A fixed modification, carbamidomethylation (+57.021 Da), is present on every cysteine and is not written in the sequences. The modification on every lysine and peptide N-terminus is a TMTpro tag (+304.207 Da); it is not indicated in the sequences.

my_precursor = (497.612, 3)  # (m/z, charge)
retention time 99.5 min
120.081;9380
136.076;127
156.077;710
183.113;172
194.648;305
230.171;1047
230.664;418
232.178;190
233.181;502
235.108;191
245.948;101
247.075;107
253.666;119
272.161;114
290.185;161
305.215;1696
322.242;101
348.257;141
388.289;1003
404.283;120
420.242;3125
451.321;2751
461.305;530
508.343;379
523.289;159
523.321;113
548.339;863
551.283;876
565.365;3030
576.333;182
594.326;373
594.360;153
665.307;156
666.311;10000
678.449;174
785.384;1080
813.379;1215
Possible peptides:
#1 DMDFLNK 98%
Modifications: only the fixed ones
Chemical formula: C54[13C]14H109N11[15N]4O19S
Explained intensity: 82%
Bond coverage: 6 of 6
Protein match: Phosphatidylinositol 5-phosphate 4-kinase type-2 gamma (Pip4k2c, O88370)
Residues: 242-248
Protein's organism: Rattus norvegicus
Precursor neutral mass: 1489.814 Da
Assigned peaks: b3 (666.311); immonium F (120.081); b1 (420.242); y2 (565.365); y1 (451.321); intact tag (305.215); b4 (813.379); a4 (785.384); b2 (551.283); y2-NH3 (548.339); y3 (678.449); a2 (523.289); internal-MD (247.075)

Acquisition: Sample organism: Rattus norvegicus. The sample: material: whole brain. Digestion of the proteins employed trypsin. Fragment spectra were generated by HCD and measured on Orbitrap Fusion.